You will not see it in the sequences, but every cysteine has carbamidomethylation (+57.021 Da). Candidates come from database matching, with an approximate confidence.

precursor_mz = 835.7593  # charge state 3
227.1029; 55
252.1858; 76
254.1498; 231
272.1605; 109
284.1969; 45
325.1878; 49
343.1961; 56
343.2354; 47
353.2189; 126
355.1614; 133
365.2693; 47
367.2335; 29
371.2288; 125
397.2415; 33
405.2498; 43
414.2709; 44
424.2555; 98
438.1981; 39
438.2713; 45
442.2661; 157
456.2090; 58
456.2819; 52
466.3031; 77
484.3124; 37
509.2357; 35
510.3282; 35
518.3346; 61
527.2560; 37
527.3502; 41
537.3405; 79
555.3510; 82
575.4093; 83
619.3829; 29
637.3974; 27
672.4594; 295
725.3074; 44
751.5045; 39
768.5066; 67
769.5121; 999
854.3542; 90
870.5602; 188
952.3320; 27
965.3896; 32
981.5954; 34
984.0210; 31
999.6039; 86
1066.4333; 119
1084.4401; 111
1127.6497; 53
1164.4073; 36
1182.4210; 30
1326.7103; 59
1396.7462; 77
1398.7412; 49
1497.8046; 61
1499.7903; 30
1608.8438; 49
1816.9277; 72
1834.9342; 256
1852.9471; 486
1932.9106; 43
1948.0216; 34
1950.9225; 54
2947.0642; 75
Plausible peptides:
1. ASLVALPEQTAS[+79.9663]EEETPPPLLTK[+4.0251]: 80%
2. ASLVALPEQT[+79.9663]ASEEETPPPLLTK[+4.0251]: 15%
Peaks accounted for, taking the likeliest candidate:
  227.1029 int(PE)
  252.1858 y2
  254.1498 b3-H2O
  272.1605 b3
  284.1969 int(LVA)
  343.2354 a4
  353.2189 b4-H2O
  355.1614 int(PEQ)
  365.2693 y3
  371.2288 b4
  405.2498 int(PPPL)
  414.2709 a5
  424.2555 b5-H2O
  442.2661 b5
  456.2090 int(PEQT)
  518.3346 int(PPPLL)
  537.3405 b6-H2O
  555.3510 b6
  575.4093 y5
  619.3829 int(PPPLLT)
  672.4594 y6
  751.5045 y7-H2O
  769.5121 y7
  870.5602 y8
  981.5954 y9-H2O
  999.6039 y9
  1326.7103 y12-H3PO4
  1852.9471 y17-H3PO4
  1932.9106 y17-H2O
  1950.9225 y17

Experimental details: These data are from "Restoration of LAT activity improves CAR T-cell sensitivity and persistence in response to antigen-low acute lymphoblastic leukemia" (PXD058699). This sample is of Homo sapiens origin. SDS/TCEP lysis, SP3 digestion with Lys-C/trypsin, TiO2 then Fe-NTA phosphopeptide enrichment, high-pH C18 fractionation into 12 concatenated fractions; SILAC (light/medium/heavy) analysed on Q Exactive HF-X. The proteins were cleaved with trypsin. Instrument: Q Exactive HF-X. Where isotope peaks gave a fragment's charge, it was converted to its singly charged m/z.